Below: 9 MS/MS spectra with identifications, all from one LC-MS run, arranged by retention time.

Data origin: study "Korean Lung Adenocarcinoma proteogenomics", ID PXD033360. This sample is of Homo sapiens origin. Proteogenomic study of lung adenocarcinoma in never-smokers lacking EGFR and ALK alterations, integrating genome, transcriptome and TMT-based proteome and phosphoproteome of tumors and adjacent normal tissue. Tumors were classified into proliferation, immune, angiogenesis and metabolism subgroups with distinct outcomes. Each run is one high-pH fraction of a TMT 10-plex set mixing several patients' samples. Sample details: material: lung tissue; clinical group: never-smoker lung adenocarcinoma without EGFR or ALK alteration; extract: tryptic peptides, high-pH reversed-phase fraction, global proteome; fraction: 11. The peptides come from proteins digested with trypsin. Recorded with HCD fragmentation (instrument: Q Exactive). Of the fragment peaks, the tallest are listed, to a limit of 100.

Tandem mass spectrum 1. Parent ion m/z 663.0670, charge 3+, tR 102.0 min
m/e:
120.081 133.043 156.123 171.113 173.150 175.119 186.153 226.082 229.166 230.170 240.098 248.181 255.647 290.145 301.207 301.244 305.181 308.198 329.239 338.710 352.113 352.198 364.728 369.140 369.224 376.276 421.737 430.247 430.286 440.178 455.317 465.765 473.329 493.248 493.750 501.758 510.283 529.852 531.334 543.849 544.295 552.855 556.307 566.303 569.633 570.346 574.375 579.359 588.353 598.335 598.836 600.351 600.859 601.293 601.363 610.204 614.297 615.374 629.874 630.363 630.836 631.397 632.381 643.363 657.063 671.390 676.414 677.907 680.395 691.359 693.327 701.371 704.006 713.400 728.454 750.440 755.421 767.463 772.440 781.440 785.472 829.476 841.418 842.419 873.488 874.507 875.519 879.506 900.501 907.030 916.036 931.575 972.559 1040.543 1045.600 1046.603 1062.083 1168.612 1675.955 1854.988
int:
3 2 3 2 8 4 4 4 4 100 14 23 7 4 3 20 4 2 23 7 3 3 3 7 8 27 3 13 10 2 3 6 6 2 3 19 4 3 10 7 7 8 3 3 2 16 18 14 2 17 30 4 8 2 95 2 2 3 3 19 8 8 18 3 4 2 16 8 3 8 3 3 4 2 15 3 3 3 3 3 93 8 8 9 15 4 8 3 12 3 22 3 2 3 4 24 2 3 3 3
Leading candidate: [TMT6plex]-VTTTPK[TMT6plex]N[Deamidated]GPGPTK[TMT6plex] selected as M+1
How sure: 90%
Calculated monoisotopic mass: 1985.1766 Da
Intensity explained: 51%
Cleavages seen: 10 of 12
Peak identities:
376.28,y1
574.38,y3
631.40,y4
728.45,y5
364.73,y5++
785.47,y6
900.50,y7
677.91,y9++
829.48,y12++
329.24,b1
430.29,b2
531.33,b3
632.38,b4
543.85,b6++
601.36,b7++
629.87,b8++
767.46,y6-H2O
301.24,a1
657.06,precursor-NH3+++
570.35,internal-PK[TMT6plex]N[Deamidated]
671.39,internal-TPK[TMT6plex]N[Deamidated]
781.44,internal-PK[TMT6plex]N[Deamidated]GPG
230.17,cleaved tag

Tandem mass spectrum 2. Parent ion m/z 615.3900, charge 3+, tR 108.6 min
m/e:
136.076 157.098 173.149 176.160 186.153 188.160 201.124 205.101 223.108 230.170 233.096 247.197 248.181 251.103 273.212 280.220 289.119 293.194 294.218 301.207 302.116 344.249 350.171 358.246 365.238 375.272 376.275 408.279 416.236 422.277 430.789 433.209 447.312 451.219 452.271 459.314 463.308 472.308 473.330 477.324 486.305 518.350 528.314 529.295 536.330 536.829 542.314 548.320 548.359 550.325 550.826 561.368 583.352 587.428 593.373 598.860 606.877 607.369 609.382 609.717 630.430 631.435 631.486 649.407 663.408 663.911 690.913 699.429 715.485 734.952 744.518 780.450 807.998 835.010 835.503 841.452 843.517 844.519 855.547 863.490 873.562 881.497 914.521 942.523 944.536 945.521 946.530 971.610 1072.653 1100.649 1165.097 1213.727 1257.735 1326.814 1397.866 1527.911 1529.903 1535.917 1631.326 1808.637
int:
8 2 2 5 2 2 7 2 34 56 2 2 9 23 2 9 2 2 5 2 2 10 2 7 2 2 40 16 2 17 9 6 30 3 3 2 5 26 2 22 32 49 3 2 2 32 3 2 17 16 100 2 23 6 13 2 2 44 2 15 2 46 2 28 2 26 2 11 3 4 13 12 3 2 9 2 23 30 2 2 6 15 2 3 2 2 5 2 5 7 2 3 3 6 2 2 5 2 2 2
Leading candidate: [TMT6plex]-K[TMT6plex]QQQEILAAK[TMT6plex]
How sure: 99%
Calculated monoisotopic mass: 1843.1500 Da
Intensity explained: 52%
Cleavages seen: 9 of 9
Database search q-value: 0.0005
Peak identities:
376.28,y1
447.31,y2
518.35,y3
631.44,y4
744.52,y5
873.56,y6
1257.74,y9
587.43,b1
294.22,b1++
715.49,b2
358.25,b2++
422.28,b3++
971.61,b4
486.31,b4++
1100.65,b5
550.83,b5++
1213.73,b6
607.37,b6++
1326.81,b7
663.91,b7++
699.43,b8++
734.95,b9++
855.55,y6-H2O
542.31,b5-NH3++
598.86,b6-NH3++
690.91,b8-NH3++
1072.65,a5
609.38,precursor-H2O+++
609.72,precursor-NH3+++
230.17,cleaved tag

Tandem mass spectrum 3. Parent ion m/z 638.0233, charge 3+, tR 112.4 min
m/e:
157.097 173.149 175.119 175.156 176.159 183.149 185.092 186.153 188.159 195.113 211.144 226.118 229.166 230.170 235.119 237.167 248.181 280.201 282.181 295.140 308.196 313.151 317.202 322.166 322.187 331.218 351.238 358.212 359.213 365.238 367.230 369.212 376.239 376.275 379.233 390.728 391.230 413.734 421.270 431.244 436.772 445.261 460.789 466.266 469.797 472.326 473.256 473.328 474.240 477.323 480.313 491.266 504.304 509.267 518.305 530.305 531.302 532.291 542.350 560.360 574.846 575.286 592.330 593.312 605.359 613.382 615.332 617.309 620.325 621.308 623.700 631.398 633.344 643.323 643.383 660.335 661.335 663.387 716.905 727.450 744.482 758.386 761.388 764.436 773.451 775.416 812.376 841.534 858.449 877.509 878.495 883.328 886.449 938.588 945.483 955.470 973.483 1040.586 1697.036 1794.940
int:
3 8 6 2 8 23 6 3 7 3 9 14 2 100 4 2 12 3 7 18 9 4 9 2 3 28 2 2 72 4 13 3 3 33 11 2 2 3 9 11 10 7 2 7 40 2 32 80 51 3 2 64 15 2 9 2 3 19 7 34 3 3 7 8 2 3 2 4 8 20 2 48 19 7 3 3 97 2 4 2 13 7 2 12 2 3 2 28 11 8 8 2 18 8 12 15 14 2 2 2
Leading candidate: [TMT6plex]-SNTEPQSPPIASPK[TMT6plex] selected as M+1
How sure: 99%
Calculated monoisotopic mass: 1910.0515 Da
Intensity explained: 60%
Cleavages seen: 13 of 13
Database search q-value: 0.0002
Peak identities:
376.28,y1
473.33,y2
237.17,y2++
560.36,y3
631.40,y4
744.48,y5
841.53,y6
421.27,y6++
938.59,y7
469.80,y7++
317.20,b1
431.24,b2
532.29,b3
661.34,b4
758.39,b5
886.45,b6
973.48,b7
542.35,y3-H2O
613.38,y4-H2O
727.45,y5-NH3
460.79,y7-H2O++
643.32,b4-H2O
955.47,b7-H2O
633.34,a4
858.45,a6
945.48,a7
157.10,internal-SP-CO
183.15,internal-PI-CO
185.09,internal-SP
195.11,internal-PP
211.14,internal-PI
226.12,internal-PQ
282.18,internal-PIA
295.14,internal-PQS-H2O
308.20,internal-PPI
313.15,internal-PQS
369.21,internal-PIAS
379.23,internal-PPIA
466.27,internal-PPIAS
230.17,cleaved tag

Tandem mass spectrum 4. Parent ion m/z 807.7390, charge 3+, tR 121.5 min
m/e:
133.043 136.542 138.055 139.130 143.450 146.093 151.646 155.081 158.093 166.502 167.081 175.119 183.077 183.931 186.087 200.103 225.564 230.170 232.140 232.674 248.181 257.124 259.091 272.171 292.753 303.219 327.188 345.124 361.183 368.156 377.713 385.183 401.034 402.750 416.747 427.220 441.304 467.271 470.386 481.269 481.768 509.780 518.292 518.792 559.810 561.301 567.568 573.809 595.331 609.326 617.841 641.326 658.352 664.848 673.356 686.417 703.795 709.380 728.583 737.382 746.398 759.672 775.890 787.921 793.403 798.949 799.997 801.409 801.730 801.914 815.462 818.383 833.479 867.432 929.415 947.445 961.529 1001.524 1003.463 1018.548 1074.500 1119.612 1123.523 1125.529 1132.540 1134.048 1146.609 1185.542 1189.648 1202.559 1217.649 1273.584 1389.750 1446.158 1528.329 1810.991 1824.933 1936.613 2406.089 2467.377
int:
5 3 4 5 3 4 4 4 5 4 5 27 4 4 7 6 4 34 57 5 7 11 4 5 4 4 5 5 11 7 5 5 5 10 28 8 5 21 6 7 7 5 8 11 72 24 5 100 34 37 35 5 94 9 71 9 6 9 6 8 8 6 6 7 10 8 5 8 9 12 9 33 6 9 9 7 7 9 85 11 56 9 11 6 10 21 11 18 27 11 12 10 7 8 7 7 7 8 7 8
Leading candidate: [TMT6plex]-FRGLEEGQAQAGQC[Carbamidomethyl]PSLEGR selected as M+2
How sure: 99%
Calculated monoisotopic mass: 2418.1913 Da
Intensity explained: 64%
Cleavages seen: 14 of 19
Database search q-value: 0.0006
Peak identities:
175.12,y1
232.14,y2
361.18,y3
561.30,y5
658.35,y6
818.38,y7
1003.46,y9
1074.50,y10
1202.56,y11
1273.58,y12
416.75,b5++
961.53,b6
481.27,b6++
1018.55,b7
509.78,b7++
1146.61,b8
573.81,b8++
1217.65,b9
609.33,b9++
673.36,b10++
737.38,b12++
801.41,b13++
158.09,y1-NH3
641.33,y6-NH3
929.42,y8-NH3
1185.54,y11-NH3
686.42,b4-NH3
815.46,b5-NH3
1001.52,b7-NH3
664.85,b10-NH3++
1189.65,a9
186.09,internal-GQ
200.10,internal-QA
257.12,internal-GQA
259.09,internal-EE
345.12,internal-C[Carbamidomethyl]PS
385.18,internal-GQAQ
427.22,internal-PSLE
133.04,C(cam) immonium
230.17,cleaved tag
481.77,b6++ M+1
801.91,b13++ M+1

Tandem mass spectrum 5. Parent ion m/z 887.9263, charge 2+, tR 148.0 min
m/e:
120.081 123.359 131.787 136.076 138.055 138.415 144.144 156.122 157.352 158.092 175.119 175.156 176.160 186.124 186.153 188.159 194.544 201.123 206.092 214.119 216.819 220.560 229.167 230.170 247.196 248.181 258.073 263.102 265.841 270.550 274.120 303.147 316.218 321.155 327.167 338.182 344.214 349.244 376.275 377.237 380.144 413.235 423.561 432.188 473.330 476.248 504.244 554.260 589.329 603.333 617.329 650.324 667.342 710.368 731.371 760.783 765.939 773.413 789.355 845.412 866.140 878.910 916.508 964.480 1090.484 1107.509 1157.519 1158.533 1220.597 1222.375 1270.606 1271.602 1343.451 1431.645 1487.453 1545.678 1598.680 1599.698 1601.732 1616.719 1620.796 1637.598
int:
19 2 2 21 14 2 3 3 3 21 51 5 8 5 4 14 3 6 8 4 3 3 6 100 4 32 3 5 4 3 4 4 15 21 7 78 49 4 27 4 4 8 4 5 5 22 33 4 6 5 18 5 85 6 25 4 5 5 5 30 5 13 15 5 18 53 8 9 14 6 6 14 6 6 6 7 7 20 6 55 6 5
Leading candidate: [TMT6plex]-NC[Carbamidomethyl]LNNFDLSEYR selected as M+1
How sure: 99%
Calculated monoisotopic mass: 1772.8355 Da
Intensity explained: 65%
Cleavages seen: 9 of 11
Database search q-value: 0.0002
Peak identities:
175.12,y1
338.18,y2
554.26,y4
667.34,y5
1157.52,y9
1270.61,y10
344.21,b1
504.24,b2
617.33,b3
731.37,b4
845.41,b5
1107.51,b7
1220.60,b8
158.09,y1-NH3
321.16,y2-NH3
1090.48,b7-NH3
316.22,a1
476.25,a2
589.33,a3
878.91,precursor-NH3++
201.12,internal-LS
263.10,internal-FD
274.12,internal-C[Carbamidomethyl]L
380.14,internal-SEY
120.08,F immonium
136.08,Y immonium
230.17,cleaved tag
1271.60,y10 M+1

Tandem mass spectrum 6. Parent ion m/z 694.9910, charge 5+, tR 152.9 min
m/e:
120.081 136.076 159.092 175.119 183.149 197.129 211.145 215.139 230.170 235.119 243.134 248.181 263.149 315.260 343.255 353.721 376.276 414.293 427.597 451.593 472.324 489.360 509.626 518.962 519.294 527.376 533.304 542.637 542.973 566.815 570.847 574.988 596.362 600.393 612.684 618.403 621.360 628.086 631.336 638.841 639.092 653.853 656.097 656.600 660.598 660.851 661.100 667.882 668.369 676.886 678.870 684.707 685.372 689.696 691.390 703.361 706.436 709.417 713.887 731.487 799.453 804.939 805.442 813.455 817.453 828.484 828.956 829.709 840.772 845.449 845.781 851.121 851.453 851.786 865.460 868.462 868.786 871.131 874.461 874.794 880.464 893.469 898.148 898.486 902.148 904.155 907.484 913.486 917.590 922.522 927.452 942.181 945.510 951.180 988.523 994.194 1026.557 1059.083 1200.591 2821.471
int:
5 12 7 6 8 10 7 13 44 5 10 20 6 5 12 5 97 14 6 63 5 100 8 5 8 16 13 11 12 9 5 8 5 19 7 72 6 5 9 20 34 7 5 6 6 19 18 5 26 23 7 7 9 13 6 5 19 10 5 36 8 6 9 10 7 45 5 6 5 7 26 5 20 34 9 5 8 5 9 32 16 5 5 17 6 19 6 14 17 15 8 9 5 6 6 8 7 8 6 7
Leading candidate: [TMT6plex]-LALWDRRPDTTAPLTDRQTDSVLELK[TMT6plex] selected as M+2
How sure: 99%
Calculated monoisotopic mass: 3467.9142 Da
Intensity explained: 62%
Cleavages seen: 17 of 25
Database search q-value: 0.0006
Peak identities:
376.28,y1
489.36,y2
618.40,y3
731.49,y4
917.59,y6
709.42,y10++
817.45,y12++
922.52,y14++
1059.08,y17++
343.26,b1
414.29,b2
527.38,b3
828.48,b5
570.85,b7++
676.89,b9++
451.59,b9+++
518.96,b11+++
813.46,b12++
542.64,b12+++
574.99,b13+++
612.68,b14+++
1026.56,b16++
684.71,b16+++
851.45,b20+++
880.46,b21+++
913.49,b22+++
951.18,b23+++
994.19,b24+++
600.39,y3-H2O
667.88,b9-H2O++
668.37,b9-NH3++
804.94,b12-NH3++
315.26,a1
183.15,internal-PL-CO
197.13,internal-LT-H2O
211.15,internal-PL
215.14,internal-LT
243.13,internal-LE
159.09,W immonium
230.17,cleaved tag
519.29,b11+++ M+1
542.97,b12+++ M+1
805.44,b12-NH3++ M+1
851.79,b20+++ M+1

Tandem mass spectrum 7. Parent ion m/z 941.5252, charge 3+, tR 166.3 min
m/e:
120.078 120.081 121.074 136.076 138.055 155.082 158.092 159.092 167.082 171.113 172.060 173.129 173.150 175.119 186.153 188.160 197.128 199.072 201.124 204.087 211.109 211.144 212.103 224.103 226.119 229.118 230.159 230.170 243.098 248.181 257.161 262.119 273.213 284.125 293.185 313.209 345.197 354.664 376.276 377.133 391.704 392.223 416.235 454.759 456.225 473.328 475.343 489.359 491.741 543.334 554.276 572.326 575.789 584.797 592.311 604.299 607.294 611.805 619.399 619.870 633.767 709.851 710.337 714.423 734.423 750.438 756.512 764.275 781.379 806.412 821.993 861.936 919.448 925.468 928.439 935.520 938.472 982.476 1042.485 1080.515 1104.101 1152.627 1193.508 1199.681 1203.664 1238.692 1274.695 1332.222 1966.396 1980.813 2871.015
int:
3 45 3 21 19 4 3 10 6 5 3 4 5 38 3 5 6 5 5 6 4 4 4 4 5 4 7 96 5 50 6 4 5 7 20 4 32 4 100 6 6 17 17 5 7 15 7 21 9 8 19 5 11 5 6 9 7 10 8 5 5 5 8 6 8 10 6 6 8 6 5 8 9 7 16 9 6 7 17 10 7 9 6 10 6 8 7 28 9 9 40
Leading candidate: [TMT6plex]-DATHQEAVSALLRPC[Carbamidomethyl]LELSLLVR selected as M+2
How sure: 85%
Calculated monoisotopic mass: 2819.5530 Da
Intensity explained: 26%
Cleavages seen: 9 of 22
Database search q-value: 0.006
Peak identities:
175.12,y1
1199.68,y10
1152.63,y20++
1238.69,y22++
345.20,b1
416.24,b2
391.70,b5++
456.23,b6++
982.48,b7
491.74,b7++
584.80,b9++
158.09,y1-NH3
257.16,y2-NH3
575.79,b9-H2O++
611.81,b10-NH3++
230.17,cleaved tag

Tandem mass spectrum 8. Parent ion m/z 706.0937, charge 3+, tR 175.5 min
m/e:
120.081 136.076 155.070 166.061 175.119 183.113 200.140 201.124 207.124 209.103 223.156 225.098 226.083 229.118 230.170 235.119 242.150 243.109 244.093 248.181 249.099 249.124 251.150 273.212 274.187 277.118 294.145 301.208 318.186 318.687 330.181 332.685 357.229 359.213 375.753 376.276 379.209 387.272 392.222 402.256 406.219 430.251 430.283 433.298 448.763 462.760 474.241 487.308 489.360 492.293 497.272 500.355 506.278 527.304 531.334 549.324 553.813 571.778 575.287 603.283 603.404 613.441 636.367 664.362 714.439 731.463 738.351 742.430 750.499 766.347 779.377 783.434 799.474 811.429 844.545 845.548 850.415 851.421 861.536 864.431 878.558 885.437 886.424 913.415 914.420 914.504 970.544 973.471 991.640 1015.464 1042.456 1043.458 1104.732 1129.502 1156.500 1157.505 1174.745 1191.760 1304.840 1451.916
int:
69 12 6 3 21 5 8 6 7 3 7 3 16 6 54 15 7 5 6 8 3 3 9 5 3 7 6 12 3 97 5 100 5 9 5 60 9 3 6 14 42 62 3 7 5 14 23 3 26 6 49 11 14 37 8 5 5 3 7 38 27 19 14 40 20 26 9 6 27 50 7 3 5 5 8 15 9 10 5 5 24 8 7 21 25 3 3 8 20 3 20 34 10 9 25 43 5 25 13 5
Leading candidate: [TMT6plex]-AEPHFLSILQHLLLVR selected as M+1
How sure: 99%
Calculated monoisotopic mass: 2114.2567 Da
Intensity explained: 49%
Cleavages seen: 15 of 15
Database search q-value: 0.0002
Peak identities:
175.12,y1
274.19,y2
387.27,y3
500.36,y4
613.44,y5
750.50,y6
375.75,y6++
878.56,y7
991.64,y8
1104.73,y9
1191.76,y10
1304.84,y11
1451.92,y12
301.21,b1
430.25,b2
527.30,b3
664.36,b4
332.69,b4++
811.43,b5
406.22,b5++
462.76,b6++
506.28,b7++
861.54,y7-NH3
497.27,b7-H2O++
553.81,b8-H2O++
273.21,a1
402.26,a2
636.37,a4
783.43,a5
183.11,internal-LS-H2O
201.12,internal-LS
207.12,internal-PH-CO
223.16,internal-HL-CO
235.12,internal-PH
242.15,internal-LQ
251.15,internal-HL
379.21,internal-LQH
492.29,internal-ILQH
120.08,F immonium
230.17,cleaved tag

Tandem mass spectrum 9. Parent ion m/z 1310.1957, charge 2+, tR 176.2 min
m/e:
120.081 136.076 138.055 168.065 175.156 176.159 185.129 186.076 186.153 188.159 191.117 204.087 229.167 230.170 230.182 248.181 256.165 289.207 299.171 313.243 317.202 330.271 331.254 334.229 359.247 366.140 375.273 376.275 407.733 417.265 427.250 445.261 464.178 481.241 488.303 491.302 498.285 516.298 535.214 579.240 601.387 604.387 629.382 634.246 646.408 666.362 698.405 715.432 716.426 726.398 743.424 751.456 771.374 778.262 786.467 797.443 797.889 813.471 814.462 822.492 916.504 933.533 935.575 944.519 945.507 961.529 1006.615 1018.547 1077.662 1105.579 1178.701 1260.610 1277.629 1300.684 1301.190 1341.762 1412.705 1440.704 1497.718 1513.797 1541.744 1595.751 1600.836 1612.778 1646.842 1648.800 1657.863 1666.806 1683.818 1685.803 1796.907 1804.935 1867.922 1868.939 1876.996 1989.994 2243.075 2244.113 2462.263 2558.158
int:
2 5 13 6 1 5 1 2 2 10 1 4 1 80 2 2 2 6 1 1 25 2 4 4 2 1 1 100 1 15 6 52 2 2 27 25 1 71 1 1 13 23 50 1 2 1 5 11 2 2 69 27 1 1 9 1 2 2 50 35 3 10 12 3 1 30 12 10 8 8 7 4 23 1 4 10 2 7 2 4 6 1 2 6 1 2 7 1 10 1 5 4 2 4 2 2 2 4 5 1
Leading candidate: [TMT6plex]-SQALNAFGSGDYTAAIAFLDK[TMT6plex] selected as M+1
How sure: 99%
Calculated monoisotopic mass: 2617.3794 Da
Intensity explained: 88%
Cleavages seen: 19 of 20
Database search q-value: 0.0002
Peak identities:
376.28,y1
491.30,y2
604.39,y3
751.46,y4
822.49,y5
935.58,y6
1006.62,y7
1178.70,y9
1341.76,y10
1513.80,y12
1600.84,y13
1657.86,y14
1804.94,y15
1989.99,y17
317.20,b1
445.26,b2
516.30,b3
629.38,b4
743.42,b5
814.46,b6
961.53,b7
1018.55,b8
1105.58,b9
1277.63,b11
1440.70,b12
1541.74,b13
1612.78,b14
1683.82,b15
1796.91,b16
1867.92,b17
359.25,y1-NH3
427.25,b2-H2O
498.29,b3-H2O
726.40,b5-NH3
797.44,b6-NH3
1260.61,b11-NH3
1595.75,b14-NH3
289.21,a1
417.27,a2
488.30,a3
601.39,a4
715.43,a5
786.47,a6
933.53,a7
1412.71,a12
1300.68,precursor-H2O++
1301.19,precursor-NH3++
185.13,internal-AL
256.17,internal-AAI
299.17,internal-ALN
120.08,F immonium
136.08,Y immonium
230.17,cleaved tag
1868.94,b17 M+1